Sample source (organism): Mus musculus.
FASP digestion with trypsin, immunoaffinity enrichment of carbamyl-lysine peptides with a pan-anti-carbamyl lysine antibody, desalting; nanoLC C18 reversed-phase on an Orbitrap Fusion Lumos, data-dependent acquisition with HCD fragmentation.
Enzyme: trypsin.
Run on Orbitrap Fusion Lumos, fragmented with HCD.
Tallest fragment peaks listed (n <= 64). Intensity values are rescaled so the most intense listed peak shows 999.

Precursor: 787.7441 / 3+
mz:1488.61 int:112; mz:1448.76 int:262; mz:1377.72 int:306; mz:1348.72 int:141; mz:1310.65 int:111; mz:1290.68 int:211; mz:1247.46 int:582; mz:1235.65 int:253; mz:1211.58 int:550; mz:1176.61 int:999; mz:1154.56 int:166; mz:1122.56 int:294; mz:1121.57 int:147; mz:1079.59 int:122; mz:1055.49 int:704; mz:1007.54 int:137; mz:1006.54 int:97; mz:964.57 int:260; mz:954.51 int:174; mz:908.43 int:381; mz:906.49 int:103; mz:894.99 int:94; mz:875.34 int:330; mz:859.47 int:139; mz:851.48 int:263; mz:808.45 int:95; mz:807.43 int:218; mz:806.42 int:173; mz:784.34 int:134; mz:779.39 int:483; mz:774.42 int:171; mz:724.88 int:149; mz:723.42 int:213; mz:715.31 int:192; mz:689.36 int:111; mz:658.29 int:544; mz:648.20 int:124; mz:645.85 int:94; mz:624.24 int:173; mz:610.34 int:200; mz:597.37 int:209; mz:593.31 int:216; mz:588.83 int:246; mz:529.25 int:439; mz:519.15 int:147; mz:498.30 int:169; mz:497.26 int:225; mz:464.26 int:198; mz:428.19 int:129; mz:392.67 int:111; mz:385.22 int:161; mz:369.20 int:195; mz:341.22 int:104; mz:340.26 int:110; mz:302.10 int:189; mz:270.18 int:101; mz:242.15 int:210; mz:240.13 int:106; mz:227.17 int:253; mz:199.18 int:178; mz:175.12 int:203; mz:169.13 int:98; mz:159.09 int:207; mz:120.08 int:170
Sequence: AK[+57.0215]QIVWNGPVGVFEWEAFAR - possible, 55%; alternatively [+57.0215]-AKQIVWNGPVGVFEWEAFAR - unlikely, 20%; alternatively anything else - unlikely, 25%
The fragments leave the site open.
Explained peaks (best match):
mz:1488.61 int:112 ?; mz:1448.76 int:262 ?; mz:1377.72 int:306 ?; mz:1348.72 int:141 ?; mz:1310.65 int:111 y11; mz:1290.68 int:211 ?; mz:1247.46 int:582 ?; mz:1235.65 int:253 ?; mz:1211.58 int:550 y10; mz:1176.61 int:999 ?; mz:1154.56 int:166 y9; mz:1122.56 int:294 ?; mz:1121.57 int:147 ?; mz:1079.59 int:122 ?; mz:1055.49 int:704 y8; mz:1007.54 int:137 ?; mz:1006.54 int:97 ?; mz:964.57 int:260 ?; mz:954.51 int:174 b8; mz:908.43 int:381 y7; mz:906.49 int:103 ?; mz:894.99 int:94 ?; mz:875.34 int:330 ?; mz:859.47 int:139 ?; mz:851.48 int:263 ?; mz:808.45 int:95 ?; mz:807.43 int:218 ?; mz:806.42 int:173 ?; mz:784.34 int:134 ?; mz:779.39 int:483 y6; mz:774.42 int:171 ?; mz:724.88 int:149 ?; mz:723.42 int:213 ?; mz:715.31 int:192 ?; mz:689.36 int:111 ?; mz:658.29 int:544 ?; mz:648.20 int:124 ?; mz:645.85 int:94 ?; mz:624.24 int:173 ?; mz:610.34 int:200 ?; mz:597.37 int:209 b5; mz:593.31 int:216 y5; mz:588.83 int:246 ?; mz:529.25 int:439 ?; mz:519.15 int:147 ?; mz:498.30 int:169 b4; mz:497.26 int:225 ?; mz:464.26 int:198 y4; mz:428.19 int:129 ?; mz:392.67 int:111 ?; mz:385.22 int:161 b3; mz:369.20 int:195 ?; mz:341.22 int:104 ?; mz:340.26 int:110 ?; mz:302.10 int:189 ?; mz:270.18 int:101 ?; mz:242.15 int:210 ?; mz:240.13 int:106 b2-NH3; mz:227.17 int:253 ?; mz:199.18 int:178 ?; mz:175.12 int:203 y1; mz:169.13 int:98 ?; mz:159.09 int:207 imm. W; mz:120.08 int:170 b2-H2O(2+)